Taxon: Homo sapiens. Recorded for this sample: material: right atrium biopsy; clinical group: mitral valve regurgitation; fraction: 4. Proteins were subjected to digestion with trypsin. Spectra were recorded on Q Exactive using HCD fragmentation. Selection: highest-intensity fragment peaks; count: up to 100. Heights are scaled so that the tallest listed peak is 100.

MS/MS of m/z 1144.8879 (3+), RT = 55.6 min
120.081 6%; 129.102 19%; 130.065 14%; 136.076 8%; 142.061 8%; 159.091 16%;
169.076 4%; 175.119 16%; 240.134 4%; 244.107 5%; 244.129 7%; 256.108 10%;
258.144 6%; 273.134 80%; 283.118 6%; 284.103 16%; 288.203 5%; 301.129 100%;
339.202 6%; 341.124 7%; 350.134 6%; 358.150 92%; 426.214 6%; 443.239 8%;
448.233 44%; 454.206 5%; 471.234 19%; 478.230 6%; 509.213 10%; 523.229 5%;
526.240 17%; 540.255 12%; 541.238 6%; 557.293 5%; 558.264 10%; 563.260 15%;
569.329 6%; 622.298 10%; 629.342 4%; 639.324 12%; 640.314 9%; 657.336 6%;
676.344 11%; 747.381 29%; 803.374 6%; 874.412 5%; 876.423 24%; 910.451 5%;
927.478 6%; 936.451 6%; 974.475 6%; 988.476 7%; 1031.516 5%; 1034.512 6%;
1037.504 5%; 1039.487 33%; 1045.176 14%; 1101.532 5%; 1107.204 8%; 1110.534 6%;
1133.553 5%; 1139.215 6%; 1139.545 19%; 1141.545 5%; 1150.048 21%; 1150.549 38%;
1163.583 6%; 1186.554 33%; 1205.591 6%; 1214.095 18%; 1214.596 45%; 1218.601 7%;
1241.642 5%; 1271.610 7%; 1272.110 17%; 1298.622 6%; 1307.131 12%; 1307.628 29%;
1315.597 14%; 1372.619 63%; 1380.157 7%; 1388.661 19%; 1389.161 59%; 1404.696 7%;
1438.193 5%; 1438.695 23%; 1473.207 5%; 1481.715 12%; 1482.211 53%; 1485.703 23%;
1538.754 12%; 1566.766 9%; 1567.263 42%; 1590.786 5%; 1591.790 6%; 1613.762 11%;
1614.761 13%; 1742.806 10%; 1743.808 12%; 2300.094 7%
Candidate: NWGLSVYADKPETTKEQLGEFYEALDC[Carbamidomethyl]LR
Confidence: 0.99
PTMs: carbamidomethylation on C27 | Mass error: +2.2 ppm | Explained intensity: 77% | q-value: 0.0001 | Source protein: Alpha-1-acid glycoprotein 1 (ORM1, P02763) | Organism: Homo sapiens | Observed mass: 3431.642 Da | Order taken from the database: N1-W2, E12-K15
Labelled peaks: {"b2+": 301.129, "b3+": 358.150, "a2+": 273.134, "y11+": 1372.619, "y23++ M+1": 1389.161, "y20++ M+1": 1214.596, "y3+": 448.233, "y19++ M+1": 1150.549, "y9+": 1186.554, "y8+": 1039.487, "y6+": 747.381, "y22++ M+1": 1307.628, "y7+": 876.423, "y12+": 1485.703, "y19++": 1150.048, "y23++": 1388.661, "b4+": 471.234, "prec-NH3+++ M+1": 1139.545, "y20++": 1214.095, "y21++ M+1": 1272.110, "immonium W": 159.091, "b2-NH3+": 284.103, "y1+": 175.119, "y4+": 563.260, "y10+": 1315.597, "y13+ M+1": 1614.761, "y25++": 1481.715, "y14+ M+1": 1743.808, "b6-H2O+": 639.324, "b5-H2O+": 540.255, "y22++": 1307.131, "y5+": 676.344, "y13+": 1613.762, "y14+": 1742.806, "b5+": 558.264, "y27++": 1566.766, "b6-NH3+": 640.314, "a4+": 443.239, "immonium Y": 136.076, "b3-NH3+": 341.124, "int DK": 244.129, "y21++": 1271.610, "y23-NH3++": 1380.157, "b17++": 974.475, "b5-NH3+": 541.238, "b2-H2O+": 283.118, "prec-NH3+++": 1139.215, "int YAD": 350.134, "immonium F": 120.081, "b6+": 657.336, "b7-NH3+": 803.374, "int KE": 258.144, "int YADK": 478.230, "y22-NH3++": 1298.622, "y20-NH3++": 1205.591, "int PETTK": 557.293, "b4-NH3+": 454.206, "b16++": 910.451, "int WG": 244.107, "y19-NH3++": 1141.545, "y25-NH3++": 1473.207, "y2+": 288.203, "y24++": 1438.193, "b8-NH3+": 874.412, "y18++": 1101.532, "int KE-H2O": 240.134, "a6+": 629.342}